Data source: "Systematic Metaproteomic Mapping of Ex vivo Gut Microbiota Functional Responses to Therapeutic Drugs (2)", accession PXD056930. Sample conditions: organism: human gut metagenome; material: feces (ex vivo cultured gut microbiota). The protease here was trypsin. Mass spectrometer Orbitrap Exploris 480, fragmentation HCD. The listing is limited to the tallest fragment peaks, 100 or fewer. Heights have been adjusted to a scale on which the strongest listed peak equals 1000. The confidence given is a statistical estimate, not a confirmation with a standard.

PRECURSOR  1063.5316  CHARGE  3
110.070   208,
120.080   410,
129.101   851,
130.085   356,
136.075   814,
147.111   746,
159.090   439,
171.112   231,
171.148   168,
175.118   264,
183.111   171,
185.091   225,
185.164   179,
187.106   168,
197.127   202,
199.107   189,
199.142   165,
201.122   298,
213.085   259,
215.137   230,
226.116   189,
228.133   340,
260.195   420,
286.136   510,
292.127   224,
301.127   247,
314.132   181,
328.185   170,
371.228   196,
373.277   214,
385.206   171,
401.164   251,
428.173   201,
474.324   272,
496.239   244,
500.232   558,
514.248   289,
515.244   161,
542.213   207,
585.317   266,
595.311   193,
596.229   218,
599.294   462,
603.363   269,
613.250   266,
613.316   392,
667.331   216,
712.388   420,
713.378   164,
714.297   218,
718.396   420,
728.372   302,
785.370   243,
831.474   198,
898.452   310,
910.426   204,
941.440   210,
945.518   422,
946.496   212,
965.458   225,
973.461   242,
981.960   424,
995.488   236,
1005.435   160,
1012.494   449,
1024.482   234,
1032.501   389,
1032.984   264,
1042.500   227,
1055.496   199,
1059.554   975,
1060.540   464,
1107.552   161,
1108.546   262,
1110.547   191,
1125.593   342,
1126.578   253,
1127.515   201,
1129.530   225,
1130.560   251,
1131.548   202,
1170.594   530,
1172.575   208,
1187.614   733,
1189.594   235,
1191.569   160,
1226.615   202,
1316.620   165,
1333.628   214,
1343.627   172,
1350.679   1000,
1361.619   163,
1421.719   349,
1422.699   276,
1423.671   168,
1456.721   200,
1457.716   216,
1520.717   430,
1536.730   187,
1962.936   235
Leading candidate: IGDIDVVWNITPSENNAYQNNLDETLLK, very strong, 99%
Modifications: none; Elemental formula: C140H218N36O49; Precursor mass error: +1.8 ppm; Backbone bonds with an ion: 21 of 27; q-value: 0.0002; Measured neutral mass: 3187.573 Da; Order not shown by the fragments: I1-G2, I4-D5, P12-N16
Ion assignments:
y(11): 1350.679
y(9): 1059.554
y(1)-H2O: 129.101
Imm-Y: 136.075
y(1): 147.111
y(10): 1187.614
y(10)-NH3: 1170.594
b(3): 286.136
b(9): 1012.494
Imm-W: 159.090
y(17) 2+: 981.960
y(8): 945.518
y(2): 260.195
y(6): 718.396
b(7): 712.388
b(6): 613.316
y(18) 2+: 1032.501
y(1)-NH3: 130.085
y(12): 1421.719
b(10): 1125.593
internal-NI: 228.133
b(8): 898.452
b(5): 514.248
y(4): 474.324
y(5): 603.363
internal-PSENNA: 613.250
y(10)-H2O 2+: 585.317
b(10)-NH3: 1108.546
internal-GDID: 401.164
internal-WN: 301.127
b(5)-H2O: 496.239
y(17)-NH3 2+: 973.461
b(9)-NH3: 995.488
y(17): 1962.936
b(2): 171.112
internal-IT: 215.137
internal-PS: 185.091
internal-YQ: 292.127
y(11)-NH3 2+: 667.331
y(11)-NH3: 1333.628
y(3): 373.277
internal-PSENN: 542.213
internal-IT-H2O: 197.127
b(11): 1226.615
internal-PSEN: 428.173
y(7): 831.474
b(6)-H2O: 595.311
internal-TP: 199.107
internal-PSE: 314.132
internal-IDV: 328.185
internal-VV-CO: 171.148
internal-VV: 199.142